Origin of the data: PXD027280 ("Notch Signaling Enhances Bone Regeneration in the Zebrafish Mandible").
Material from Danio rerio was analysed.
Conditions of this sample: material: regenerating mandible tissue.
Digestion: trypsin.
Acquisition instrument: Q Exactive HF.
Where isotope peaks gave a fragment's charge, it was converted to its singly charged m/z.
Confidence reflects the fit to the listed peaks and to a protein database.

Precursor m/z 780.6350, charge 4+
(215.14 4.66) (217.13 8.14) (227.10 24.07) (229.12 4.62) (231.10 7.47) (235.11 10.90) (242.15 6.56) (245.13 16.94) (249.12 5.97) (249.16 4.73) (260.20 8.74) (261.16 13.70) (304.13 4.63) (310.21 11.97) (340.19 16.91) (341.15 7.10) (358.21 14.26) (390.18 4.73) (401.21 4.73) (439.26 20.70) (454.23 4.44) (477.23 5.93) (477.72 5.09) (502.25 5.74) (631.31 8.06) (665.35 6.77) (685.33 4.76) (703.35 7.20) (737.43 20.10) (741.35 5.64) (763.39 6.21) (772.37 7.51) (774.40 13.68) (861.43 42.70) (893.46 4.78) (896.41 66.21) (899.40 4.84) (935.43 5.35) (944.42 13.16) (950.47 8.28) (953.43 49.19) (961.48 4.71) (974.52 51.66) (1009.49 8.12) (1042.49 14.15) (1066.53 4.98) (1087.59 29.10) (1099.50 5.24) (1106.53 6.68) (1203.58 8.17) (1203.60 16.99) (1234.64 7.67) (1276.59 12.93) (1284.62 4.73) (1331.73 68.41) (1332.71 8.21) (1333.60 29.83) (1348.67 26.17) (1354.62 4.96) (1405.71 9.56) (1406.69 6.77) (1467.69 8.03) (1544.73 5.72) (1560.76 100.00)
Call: YASIC(cam)QM(ox)HGIVPIVEPEILPDGDH(cam)DLK (25%); or YASIC(cam)QM(ox)HGIVPIVEPEILPDGD(cam)HDLK (5%); or YASIC(cam)QM(ox)HGIVPIVEPEILPDGDHD(cam)LK (5%); or none of these (65%)
The doubt is over which residue is modified.
Labelled peaks (top candidate):
(215.14 4.66)(?) (217.13 8.14)(?) (227.10 24.07)(?) (229.12 4.62)(?) (231.10 7.47)(?) (235.11 10.90)(b2) (242.15 6.56)(?) (245.13 16.94)(?) (249.12 5.97)(?) (249.16 4.73)(?) (260.20 8.74)(y2) (261.16 13.70)(?) (304.13 4.63)(b3-H2O) (310.21 11.97)(?) (340.19 16.91)(?) (341.15 7.10)(?) (358.21 14.26)(?) (390.18 4.73)(?) (401.21 4.73)(?) (439.26 20.70)(?) (454.23 4.44)(?) (477.23 5.93)(y8^2) (477.72 5.09)(?) (502.25 5.74)(?) (631.31 8.06)(?) (665.35 6.77)(?) (685.33 4.76)(?) (703.35 7.20)(y12^2) (737.43 20.10)(?) (741.35 5.64)(y6) (763.39 6.21)(?) (772.37 7.51)(?) (774.40 13.68)(?) (861.43 42.70)(?) (893.46 4.78)(?) (896.41 66.21)(?) (899.40 4.84)(?) (935.43 5.35)(y8-H2O) (944.42 13.16)(?) (950.47 8.28)(?) (953.43 49.19)(y8) (961.48 4.71)(?) (974.52 51.66)(?) (1009.49 8.12)(?) (1042.49 14.15)(?) (1066.53 4.98)(y9) (1087.59 29.10)(?) (1099.50 5.24)(?) (1106.53 6.68)(?) (1203.58 8.17)(?) (1203.60 16.99)(?) (1234.64 7.67)(?) (1276.59 12.93)(b11) (1284.62 4.73)(?) (1331.73 68.41)(?) (1332.71 8.21)(?) (1333.60 29.83)(?) (1348.67 26.17)(?) (1354.62 4.96)(?) (1405.71 9.56)(y12) (1406.69 6.77)(?) (1467.69 8.03)(?) (1544.73 5.72)(?) (1560.76 100.00)(?)